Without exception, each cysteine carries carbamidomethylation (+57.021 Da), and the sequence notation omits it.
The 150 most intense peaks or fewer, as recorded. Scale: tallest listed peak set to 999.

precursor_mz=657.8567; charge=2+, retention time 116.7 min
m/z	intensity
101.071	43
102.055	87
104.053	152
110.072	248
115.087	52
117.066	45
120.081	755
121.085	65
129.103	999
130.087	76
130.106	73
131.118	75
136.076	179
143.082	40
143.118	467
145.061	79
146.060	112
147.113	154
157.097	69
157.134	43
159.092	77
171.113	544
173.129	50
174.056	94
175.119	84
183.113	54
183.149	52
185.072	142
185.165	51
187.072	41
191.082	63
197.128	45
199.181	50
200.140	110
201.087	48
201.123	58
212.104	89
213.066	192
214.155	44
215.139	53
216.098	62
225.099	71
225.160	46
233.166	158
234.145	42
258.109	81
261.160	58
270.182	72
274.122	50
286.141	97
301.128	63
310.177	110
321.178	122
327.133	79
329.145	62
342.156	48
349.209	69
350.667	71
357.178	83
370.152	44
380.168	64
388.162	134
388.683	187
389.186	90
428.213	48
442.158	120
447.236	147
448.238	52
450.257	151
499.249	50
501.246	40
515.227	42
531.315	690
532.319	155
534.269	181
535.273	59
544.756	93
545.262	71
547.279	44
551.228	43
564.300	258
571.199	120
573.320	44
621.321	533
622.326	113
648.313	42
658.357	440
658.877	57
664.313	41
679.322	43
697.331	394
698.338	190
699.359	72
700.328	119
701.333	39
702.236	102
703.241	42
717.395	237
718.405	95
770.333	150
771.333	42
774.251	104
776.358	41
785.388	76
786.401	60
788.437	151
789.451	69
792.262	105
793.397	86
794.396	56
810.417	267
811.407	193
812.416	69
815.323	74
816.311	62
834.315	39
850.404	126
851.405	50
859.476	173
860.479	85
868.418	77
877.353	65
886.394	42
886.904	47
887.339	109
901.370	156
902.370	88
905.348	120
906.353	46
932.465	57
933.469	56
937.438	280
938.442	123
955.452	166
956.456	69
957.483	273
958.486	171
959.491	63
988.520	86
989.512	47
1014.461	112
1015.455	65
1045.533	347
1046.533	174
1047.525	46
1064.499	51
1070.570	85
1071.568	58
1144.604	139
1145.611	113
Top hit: AVVGEAAWPLSSK
Match confidence: 0.99
Calculated mass: 1313.6980 Da
Cleavages seen: 10 of 12
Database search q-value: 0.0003
Protein match: Cell division cycle associated 2 (CDCA2, A0A3Q3AKP0)
Location: 42-54
Observed mass: 1313.699 Da
Assigned peaks: imm E = 102.055, y1-H2O = 129.103, y1-NH3 = 130.087, y1-H2O M+1 = 130.106, a2 = 143.118, y1 = 147.113, imm W = 159.092, b2 = 171.113, y2 = 234.145, GEA internal = 258.109, b3 = 270.182, VGE internal = 286.141, y3 = 321.178, GEAA internal = 329.145, VGEA internal = 357.178, y5 = 531.315, y5 M+1 = 532.319, y6 = 717.395, y6 M+1 = 718.405, y7 = 788.437, y8 = 859.476, y8 M+1 = 860.479, y9 = 988.520, y10 = 1045.533, y10 M+1 = 1046.533, y11 = 1144.604, y11 M+1 = 1145.611

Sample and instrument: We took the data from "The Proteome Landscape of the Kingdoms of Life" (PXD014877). Recorded for this sample: organism: Gallus gallus; fraction: high-pH fraction 7. Digestion enzyme: trypsin. Instrument and fragmentation method: Q Exactive, HCD.